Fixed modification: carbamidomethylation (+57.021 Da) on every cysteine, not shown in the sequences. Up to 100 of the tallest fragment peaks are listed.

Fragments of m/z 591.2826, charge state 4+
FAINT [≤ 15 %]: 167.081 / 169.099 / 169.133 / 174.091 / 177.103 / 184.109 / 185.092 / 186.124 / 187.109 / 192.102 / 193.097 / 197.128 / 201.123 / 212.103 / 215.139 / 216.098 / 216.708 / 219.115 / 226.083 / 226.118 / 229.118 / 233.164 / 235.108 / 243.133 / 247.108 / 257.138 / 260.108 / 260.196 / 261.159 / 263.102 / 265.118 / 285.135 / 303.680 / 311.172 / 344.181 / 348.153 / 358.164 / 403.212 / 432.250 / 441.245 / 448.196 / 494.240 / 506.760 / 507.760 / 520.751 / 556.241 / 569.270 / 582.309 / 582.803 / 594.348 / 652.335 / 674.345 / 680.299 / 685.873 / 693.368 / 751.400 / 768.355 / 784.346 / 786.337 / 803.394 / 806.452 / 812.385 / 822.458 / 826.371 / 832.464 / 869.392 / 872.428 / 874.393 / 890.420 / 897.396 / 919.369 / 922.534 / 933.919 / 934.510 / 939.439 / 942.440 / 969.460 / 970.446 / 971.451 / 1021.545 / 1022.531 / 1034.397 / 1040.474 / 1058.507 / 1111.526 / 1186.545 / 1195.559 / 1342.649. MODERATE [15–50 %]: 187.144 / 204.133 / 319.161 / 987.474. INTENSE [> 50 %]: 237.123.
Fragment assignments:
y2	204.133
y3	319.161
y4	432.250
y6	674.345
y7	803.394
y8	890.420
y9	987.474
y9^2	494.240
y10	1058.507
y11	1195.559
y12	1342.649
y16^2	942.440
b2	265.118
y2-H2O	186.124
y2-NH3	187.109
y8-H2O	872.428
y9-H2O	969.460
y9-NH3	970.446
y10-H2O^2	520.751
y15-NH3^2	869.392
y16-NH3^2	933.919
b2-H2O	247.108
b3-H2O	348.153
a2	237.123
int(PS-H2O)	167.081
int(AP)	169.099
int(PS)	185.092
int(TL-CO)	187.144
int(TL-H2O)	197.128
int(ID-CO)	201.123
int(TL)	215.139
int(ID)	229.118
int(LE)	243.133
int(FH-CO)	257.138
int(FH)	285.135
int(TLE)	344.181
y9-NH3+i	971.451
Peptide: TYTLEQFHFHAPSENQIDGK (0.99)
Mods: none | Elemental formula: C106H152N28O34 | Mass error: -0.5 ppm | Intensity explained: 61% | Organism: Streptococcus mutans | Neutral mass: 2361.101 Da | Order taken from the database: T1-Y2, T3-L4, E5-H8, N15-Q16, G19-K20

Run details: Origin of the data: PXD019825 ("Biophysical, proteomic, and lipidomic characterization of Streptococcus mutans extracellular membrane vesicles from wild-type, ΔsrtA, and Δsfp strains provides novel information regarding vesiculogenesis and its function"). The sample comes from Streptococcus mutans serotype C. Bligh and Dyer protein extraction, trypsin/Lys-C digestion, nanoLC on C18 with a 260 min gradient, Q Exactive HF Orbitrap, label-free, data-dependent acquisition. Enzymatic digestion was performed using trypsin. The measurements were made on Q Exactive HF.